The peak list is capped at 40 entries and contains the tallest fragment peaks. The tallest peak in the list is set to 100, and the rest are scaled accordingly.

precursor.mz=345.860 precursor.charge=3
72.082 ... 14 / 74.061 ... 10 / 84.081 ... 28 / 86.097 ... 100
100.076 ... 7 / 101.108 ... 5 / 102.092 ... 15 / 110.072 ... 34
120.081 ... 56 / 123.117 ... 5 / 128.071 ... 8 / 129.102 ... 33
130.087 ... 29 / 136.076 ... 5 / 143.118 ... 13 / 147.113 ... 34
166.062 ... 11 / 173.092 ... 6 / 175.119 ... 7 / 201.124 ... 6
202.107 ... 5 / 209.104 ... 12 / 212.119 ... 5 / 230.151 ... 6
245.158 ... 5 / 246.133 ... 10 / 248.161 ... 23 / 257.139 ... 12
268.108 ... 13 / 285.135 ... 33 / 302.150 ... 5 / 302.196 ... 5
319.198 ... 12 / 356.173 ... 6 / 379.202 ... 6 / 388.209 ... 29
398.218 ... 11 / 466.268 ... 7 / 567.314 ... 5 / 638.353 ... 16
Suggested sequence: LFHATFATK
ID confidence: 0.99
Elemental formula: C50H74N12O12; Calculated monoisotopic mass: 1034.5549 Da; Explained intensity: 79%; Cleavages seen: 7 of 8; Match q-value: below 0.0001; Source protein: Probable enoyl-CoA hydratase, mitochondrial (ech-6, P34559); Residues: 260-268; Organism: Caenorhabditis elegans; Precursor neutral mass: 1034.558 Da; Residues whose order the peaks leave open: L1-F2
Peak assignments: 147.113 is y(1), 74.061 is y(1)++, 248.161 is y(2), 319.198 is y(3), 466.268 is y(4), 567.314 is y(5), 638.353 is y(6), 388.209 is y(7)++, 398.218 is b(3), 129.102 is y(1)-H2O, 130.087 is y(1)-NH3, 230.151 is y(2)-H2O, 379.202 is y(7)-H2O++, 173.092 is int. AT, 209.104 is int. HA, 257.139 is int. FH-CO, 285.135 is int. FH, 356.173 is int. FHA, 84.081 is Imm-K-NH3, 86.097 is Imm-L/I, 101.108 is Imm-K, 110.072 is Imm-H, 120.081 is Imm-F

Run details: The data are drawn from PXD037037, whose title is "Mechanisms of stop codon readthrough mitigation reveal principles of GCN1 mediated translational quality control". Species in the dataset: Caenorhabditis elegans and Homo sapiens. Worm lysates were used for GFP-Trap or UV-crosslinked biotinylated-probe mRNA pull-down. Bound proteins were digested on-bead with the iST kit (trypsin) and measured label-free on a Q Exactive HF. Proteins were cut into peptides with trypsin. Instrument: Q Exactive HF, HCD.